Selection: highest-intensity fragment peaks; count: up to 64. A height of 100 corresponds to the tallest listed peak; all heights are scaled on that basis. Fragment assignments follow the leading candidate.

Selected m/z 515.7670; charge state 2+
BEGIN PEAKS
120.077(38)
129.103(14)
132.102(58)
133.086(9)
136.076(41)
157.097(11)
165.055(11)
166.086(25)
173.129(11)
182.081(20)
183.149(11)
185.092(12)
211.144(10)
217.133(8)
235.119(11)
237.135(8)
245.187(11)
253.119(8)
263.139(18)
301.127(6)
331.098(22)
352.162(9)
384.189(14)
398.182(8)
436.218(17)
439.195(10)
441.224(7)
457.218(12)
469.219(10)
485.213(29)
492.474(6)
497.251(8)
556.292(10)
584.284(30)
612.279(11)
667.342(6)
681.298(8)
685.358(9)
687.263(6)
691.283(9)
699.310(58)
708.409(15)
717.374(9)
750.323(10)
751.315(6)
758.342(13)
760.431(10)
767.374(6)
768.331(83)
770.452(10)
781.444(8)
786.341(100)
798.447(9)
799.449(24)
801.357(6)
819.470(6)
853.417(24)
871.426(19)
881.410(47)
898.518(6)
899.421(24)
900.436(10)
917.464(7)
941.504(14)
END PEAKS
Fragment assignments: y_1 +L at 132.102; y_2 +L at 245.187; b_2 +SP at 185.092; b_4 +YH at 485.213; b_5 +V at 584.284; b_6 +D at 699.310; b_7 +S at 786.341; b_8 +L at 899.421; b_6-H2O at 681.298; b_7-H2O at 768.331; b_8-H2O at 881.410; a_2 at 157.097; a_4 at 457.218; a_7 at 758.342; a_8 at 871.426; HV internal at 237.135; YH internal at 301.127; HVD internal at 352.162; PYH internal at 398.182; HVDS internal at 439.195; PYHV internal at 497.251; PYHVD internal at 612.279; immonium Y at 136.076
Match: SPYHVDSLL, 99%
Modified residues: none | Elemental formula: C47H71N11O15 | Calculated mass: 1029.5131 Da | Precursor error: +6.1 ppm | Explained intensity: 56% | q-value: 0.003 | From protein: Ribosome quality control complex subunit TCF25 (TCF25, Q9BQ70) | Location: 282-290 | Species: Homo sapiens | Precursor neutral mass: 1029.519 Da | Order not shown by the fragments: S1-P2, Y3-H4

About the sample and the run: Source organism: Homo sapiens. The sample: strain: C1R.B*35:01; material: B-lymphoblastoid cells; genotype: transfected with HLA-B*35:01; treatment: uninfected; extract: HLA class I peptides immunopurified with W6/32 antibody; fraction: pool 2. The peptides went into the measurement without being digested by a protease. Data were collected on Q Exactive.